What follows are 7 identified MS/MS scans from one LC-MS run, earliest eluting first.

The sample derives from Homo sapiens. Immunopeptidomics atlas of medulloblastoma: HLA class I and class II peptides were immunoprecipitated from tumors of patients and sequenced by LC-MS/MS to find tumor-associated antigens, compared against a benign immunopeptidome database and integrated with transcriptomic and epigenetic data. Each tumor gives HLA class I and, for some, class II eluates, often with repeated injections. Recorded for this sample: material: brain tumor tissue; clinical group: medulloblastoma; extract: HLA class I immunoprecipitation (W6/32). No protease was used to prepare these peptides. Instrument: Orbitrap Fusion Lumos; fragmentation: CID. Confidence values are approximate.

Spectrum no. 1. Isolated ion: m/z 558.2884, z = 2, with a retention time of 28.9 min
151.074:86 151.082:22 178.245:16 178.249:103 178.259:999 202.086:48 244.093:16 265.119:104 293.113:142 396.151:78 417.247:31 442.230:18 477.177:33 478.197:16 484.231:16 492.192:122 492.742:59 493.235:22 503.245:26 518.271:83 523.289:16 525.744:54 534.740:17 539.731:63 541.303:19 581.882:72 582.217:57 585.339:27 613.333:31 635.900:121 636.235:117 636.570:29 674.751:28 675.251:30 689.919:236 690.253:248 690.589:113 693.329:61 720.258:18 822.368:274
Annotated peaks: b2 244.093; b8-NH3++ 484.231; b8++ 492.742; y4 503.245; a5 585.339; b5 613.333
Plausible peptides:
1. NEKIQNEQL | good

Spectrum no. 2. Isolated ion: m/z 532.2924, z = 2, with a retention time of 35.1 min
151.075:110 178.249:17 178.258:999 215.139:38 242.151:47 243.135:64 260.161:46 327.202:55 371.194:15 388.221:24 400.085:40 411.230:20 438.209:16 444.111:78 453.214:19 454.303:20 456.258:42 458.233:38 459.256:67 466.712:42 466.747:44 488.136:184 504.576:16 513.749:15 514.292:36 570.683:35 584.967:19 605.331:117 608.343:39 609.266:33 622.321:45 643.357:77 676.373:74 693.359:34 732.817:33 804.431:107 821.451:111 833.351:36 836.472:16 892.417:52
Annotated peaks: a2 215.139; y2-H2O 242.151; b2 243.135; y2 260.161; y3-NH3 371.194; y3 388.221; y7++ 411.230; b8-NH3++ 458.233; y4 459.256; b8++ 466.747; b5 605.331; y5 622.321; b6 676.373; y6 693.359; b7 804.431; y7 821.451
Plausible peptides:
1. IEKAYAQQL | firm

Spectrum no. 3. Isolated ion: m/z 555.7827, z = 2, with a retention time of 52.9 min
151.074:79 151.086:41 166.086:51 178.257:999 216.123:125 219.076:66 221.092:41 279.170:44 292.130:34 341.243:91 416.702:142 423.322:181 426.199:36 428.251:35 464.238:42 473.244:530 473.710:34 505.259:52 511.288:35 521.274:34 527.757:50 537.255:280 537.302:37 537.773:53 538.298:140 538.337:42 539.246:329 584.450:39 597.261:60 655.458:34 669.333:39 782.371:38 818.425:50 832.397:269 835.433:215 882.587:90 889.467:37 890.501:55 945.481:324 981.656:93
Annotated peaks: y1 166.086; y2 279.170; b7++ 416.702; b8-H2O++ 464.238; b8++ 473.244; y4-NH3 539.246; b6 669.333; y6 782.371; b7 832.397; b8 945.481
Plausible peptides:
1. RATPENYLF | good

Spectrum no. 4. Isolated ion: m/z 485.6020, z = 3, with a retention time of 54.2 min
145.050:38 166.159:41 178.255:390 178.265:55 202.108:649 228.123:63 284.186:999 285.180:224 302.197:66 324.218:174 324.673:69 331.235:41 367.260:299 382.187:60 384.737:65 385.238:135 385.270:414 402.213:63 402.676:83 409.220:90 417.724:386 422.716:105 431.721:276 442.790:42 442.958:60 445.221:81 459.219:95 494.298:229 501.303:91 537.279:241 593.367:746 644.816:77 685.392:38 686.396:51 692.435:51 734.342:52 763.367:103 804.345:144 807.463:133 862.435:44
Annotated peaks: b6++ 324.673; y3 331.235; b7++ 382.187; y11+++ 409.220; b8-H2O++ 422.716; b8++ 431.721; y4 494.298; b5 501.303; y5 593.367; y6 692.435; b7 763.367; y7 807.463; b8 862.435
Plausible peptides:
1. KTVTAM[+15.9949]DVVYALK | firm

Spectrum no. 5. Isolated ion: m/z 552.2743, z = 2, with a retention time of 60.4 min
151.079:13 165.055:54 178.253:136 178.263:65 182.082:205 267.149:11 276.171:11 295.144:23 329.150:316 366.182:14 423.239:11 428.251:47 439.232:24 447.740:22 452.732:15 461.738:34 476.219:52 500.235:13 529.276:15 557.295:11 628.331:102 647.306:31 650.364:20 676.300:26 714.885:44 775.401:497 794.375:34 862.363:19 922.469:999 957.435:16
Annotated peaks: y1 182.082; internal FF-CO 267.149; internal FF 295.144; y2 329.150; internal AFF 366.182; b4 428.251; b8-H2O++ 452.732; b8++ 461.738; y3 476.219; b5 557.295; b6 628.331; y5 676.300; b7 775.401; y7 862.363; b8 922.469; y8-H2O 957.435
Plausible peptides:
1. KLGEEAFFY | firm

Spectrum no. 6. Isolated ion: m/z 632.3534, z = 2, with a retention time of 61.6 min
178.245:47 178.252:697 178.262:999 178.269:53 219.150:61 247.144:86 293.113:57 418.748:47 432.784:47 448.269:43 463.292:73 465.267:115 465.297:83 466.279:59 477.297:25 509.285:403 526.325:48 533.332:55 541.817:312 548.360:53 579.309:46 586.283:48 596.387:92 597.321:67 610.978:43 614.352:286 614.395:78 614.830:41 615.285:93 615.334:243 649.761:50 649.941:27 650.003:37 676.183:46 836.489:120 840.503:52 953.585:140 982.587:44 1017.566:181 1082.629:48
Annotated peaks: a2 219.150; b2 247.144; y2-H2O 293.113; b9++ 477.297; y9++ 509.285; b10++ 541.817; b8 840.503; b9 953.585; y9 1017.566; b10 1082.629
Plausible peptides:
1. VFPKPVTALEY | good

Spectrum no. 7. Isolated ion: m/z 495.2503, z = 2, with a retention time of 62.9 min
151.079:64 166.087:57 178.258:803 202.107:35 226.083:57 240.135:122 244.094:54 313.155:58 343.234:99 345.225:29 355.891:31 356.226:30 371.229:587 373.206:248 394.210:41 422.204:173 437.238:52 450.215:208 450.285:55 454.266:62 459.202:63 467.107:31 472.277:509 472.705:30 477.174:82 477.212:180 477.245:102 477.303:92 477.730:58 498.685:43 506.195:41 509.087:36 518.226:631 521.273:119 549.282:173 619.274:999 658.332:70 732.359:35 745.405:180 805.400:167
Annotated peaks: b3-H2O 240.135; a4 343.234; b4 371.229; b5-H2O 454.266; b5 472.277; y4 518.226; y5 619.274; y6 732.359
Plausible peptides:
1. GTVITPDTW | good